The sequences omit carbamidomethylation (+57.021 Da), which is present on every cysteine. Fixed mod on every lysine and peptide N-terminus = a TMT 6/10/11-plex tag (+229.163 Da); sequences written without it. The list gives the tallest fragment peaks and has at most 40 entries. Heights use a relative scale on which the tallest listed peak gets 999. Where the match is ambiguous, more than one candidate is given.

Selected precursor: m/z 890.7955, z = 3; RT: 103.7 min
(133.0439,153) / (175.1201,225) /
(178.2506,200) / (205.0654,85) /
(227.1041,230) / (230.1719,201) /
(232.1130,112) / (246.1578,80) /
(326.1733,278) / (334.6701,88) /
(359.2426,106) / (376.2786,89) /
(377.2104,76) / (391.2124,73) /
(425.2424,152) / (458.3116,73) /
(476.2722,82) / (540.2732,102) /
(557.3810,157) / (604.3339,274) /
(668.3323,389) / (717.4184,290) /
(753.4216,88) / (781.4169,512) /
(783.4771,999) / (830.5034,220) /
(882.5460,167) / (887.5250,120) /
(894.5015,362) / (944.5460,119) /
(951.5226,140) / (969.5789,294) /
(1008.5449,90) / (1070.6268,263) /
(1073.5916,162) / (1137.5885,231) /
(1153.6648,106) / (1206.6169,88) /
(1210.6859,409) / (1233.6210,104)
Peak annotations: 783.4771 is y7 | 781.4169 is b4 | 1210.6859 is y12-CH4SO | 668.3323 is b3 | 894.5015 is b5 | 969.5789 is y9 | 717.4184 is b4-CH4SO | 326.1733 is int(VPE) | 604.3339 is b3-CH4SO | 1070.6268 is y10 | 1137.5885 is b8 | 227.1041 is int(PE) | 175.1201 is y1 | 830.5034 is b5-CH4SO | 230.1719 is cleaved tag | 882.5460 is y8 | 1073.5916 is b8-CH4SO | 557.3810 is y5 | 133.0439 is C(cam) immonium | 425.2424 is int(VPEV) | 951.5226 is b6 | 887.5250 is b6-CH4SO | 944.5460 is b7-CH4SO | 359.2426 is y3 | 1153.6648 is y11-CH4SO | 1233.6210 is b9-CH4SO | 540.2732 is b2 | 1008.5449 is b7 | 753.4216 is a4 | 205.0654 is int(GM(+15.99)) | 476.2722 is b2-CH4SO | 246.1578 is y2 | 377.2104 is b1 | 458.3116 is y4
Peptide call: M(+15.99)YQILGGECVGM(+15.99)TSVPEVVLAR, 99%
Mods: oxidation on M1 and oxidation on M12
Molecular formula: C112[13C]4H193N28[15N]O36S3
Calculated monoisotopic mass: 2669.3430 Da
Precursor mass error: +8.1 ppm
Bonds covered: 17 of 21
Source protein: Probable 6-oxopurine nucleoside phosphorylase (Dhaf_3766, B8FRM2)
Location: 168-189
Organism: Desulfitobacterium hafniense
Order not shown by the fragments: C9-M12, P16-E17

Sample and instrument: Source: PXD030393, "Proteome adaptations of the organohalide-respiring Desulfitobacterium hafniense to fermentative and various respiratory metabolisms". Sample species: Desulfitobacterium hafniense DCB-2. Sample conditions: strain: DCB-2; material: cells; extract: OFF-Gel peptide fraction; fraction: 02. Digestion: trypsin. Peptides were fragmented with HCD and the spectra were recorded on Orbitrap Fusion Lumos.